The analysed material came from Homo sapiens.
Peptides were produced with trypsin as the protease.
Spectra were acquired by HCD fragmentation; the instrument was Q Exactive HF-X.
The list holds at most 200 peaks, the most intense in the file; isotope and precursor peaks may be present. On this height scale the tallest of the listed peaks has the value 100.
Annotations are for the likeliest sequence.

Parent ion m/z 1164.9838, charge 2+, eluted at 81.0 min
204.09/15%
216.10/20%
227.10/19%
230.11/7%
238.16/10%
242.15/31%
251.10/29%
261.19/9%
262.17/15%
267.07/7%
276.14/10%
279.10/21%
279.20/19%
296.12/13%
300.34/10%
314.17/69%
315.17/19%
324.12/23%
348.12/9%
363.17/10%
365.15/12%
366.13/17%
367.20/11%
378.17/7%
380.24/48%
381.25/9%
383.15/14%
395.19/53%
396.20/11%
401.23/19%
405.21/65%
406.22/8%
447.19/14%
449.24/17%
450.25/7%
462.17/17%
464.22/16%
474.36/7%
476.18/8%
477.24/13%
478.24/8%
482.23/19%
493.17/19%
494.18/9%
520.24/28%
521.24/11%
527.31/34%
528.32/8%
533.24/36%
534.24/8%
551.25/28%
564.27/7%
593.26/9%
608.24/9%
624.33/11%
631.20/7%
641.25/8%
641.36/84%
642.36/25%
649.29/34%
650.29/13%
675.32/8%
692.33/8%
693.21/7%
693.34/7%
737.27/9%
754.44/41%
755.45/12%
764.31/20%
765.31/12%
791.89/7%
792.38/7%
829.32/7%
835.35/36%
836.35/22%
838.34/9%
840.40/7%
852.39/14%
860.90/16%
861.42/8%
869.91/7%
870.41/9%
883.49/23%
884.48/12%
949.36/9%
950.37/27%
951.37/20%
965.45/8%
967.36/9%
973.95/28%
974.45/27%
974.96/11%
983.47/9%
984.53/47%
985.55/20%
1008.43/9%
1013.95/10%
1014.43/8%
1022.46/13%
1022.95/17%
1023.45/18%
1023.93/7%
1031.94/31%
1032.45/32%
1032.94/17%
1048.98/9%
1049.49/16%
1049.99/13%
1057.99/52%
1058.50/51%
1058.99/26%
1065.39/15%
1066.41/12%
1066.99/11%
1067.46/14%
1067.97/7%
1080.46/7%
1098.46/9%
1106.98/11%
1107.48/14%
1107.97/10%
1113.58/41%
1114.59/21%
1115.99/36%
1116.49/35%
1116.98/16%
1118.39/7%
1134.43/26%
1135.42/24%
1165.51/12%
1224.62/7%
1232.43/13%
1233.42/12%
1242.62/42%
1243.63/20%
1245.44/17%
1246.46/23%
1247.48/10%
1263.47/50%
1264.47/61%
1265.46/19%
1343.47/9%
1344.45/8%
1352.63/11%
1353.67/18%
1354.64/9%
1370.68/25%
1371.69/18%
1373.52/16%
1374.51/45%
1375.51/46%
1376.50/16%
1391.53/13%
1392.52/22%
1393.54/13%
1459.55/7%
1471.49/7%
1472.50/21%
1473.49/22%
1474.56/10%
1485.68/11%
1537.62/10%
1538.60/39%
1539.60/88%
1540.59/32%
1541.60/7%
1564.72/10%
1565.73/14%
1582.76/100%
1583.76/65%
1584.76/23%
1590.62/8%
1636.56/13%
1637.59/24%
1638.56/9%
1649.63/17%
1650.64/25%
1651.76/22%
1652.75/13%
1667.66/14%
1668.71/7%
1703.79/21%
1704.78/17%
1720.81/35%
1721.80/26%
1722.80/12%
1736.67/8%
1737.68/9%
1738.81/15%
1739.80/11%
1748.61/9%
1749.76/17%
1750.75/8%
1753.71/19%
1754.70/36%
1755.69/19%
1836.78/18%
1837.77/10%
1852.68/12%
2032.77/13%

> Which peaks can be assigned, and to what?
261.19 is y_2-H2O, 262.17 is y_2-NH3, 267.07 is b_2, 279.20 is y_2, 363.17 is NFT internal, 380.24 is y_3, 381.25 is y_3 13C, 395.19 is b_4-H3PO4, 396.20 is b_4-H3PO4 13C, 482.23 is b_5-H3PO4, 493.17 is b_4, 527.31 is y_4, 528.32 is y_4 13C, 624.33 is y_5-NH3, 641.36 is y_5, 642.36 is y_5 13C, 693.21 is PESS(+79.97)PD internal, 754.44 is y_6, 755.45 is y_6 13C, 869.91 is y_15-H3PO4^2, 870.41 is y_15-H3PO4^2 13C, 883.49 is y_7, 984.53 is y_8, 1031.94 is y_17^2, 1032.45 is y_17^2 13C, 1032.94 is y_17^2 13C2, 1113.58 is y_9, 1114.59 is y_9 13C, 1115.99 is precursor-H3PO4^2, 1116.49 is precursor-H3PO4^2 13C, 1224.62 is y_10-H2O, 1242.62 is y_10, 1370.68 is y_11, 1371.69 is y_11 13C, 1565.73 is y_13-NH3, 1582.76 is y_13, 1583.76 is y_13 13C, 1584.76 is y_13 13C2, 1590.62 is b_14-H3PO4, 1738.81 is y_15-H3PO4, 1739.80 is y_15-H3PO4 13C, 1749.76 is y_14, 1750.75 is y_14 13C, 1836.78 is y_15, 2032.77 is b_17-H2O

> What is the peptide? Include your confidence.
VS(+79.97)PESS(+79.97)PDQEETEINFTQK(+4.03)
Probability: 0.99

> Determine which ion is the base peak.
m/z 1582.76 is y_13: the last 13 residues (PDQEETEINFTQK), charge 1+.